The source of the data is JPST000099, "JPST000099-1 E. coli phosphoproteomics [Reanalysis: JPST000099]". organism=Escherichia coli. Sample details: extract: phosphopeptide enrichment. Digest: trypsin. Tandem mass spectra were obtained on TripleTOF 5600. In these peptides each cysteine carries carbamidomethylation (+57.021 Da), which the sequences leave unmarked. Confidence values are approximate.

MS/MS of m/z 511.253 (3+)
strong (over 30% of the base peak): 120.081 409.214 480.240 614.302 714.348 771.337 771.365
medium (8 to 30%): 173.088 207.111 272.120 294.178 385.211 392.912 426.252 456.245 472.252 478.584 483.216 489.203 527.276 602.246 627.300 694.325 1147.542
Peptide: AEAIAASFGSFADFK, probability 99%
Mods: none; Formula: C71H102N16O22; Theoretical neutral mass: 1530.7355 Da; Explained intensity: 65%; Cleavages seen: 10 of 14; Precursor neutral mass: 1530.737 Da; Order not fixed by the main ion series: A1-A3, S10-F11, F14-K15
Annotated peaks:
y2 294.18
y3 409.21
y4 480.24
y6 714.35
y7 771.37
y11 1147.54
b3 272.12
b4 385.21
b5 456.25
b6 527.28
b7 614.30
imm F 120.08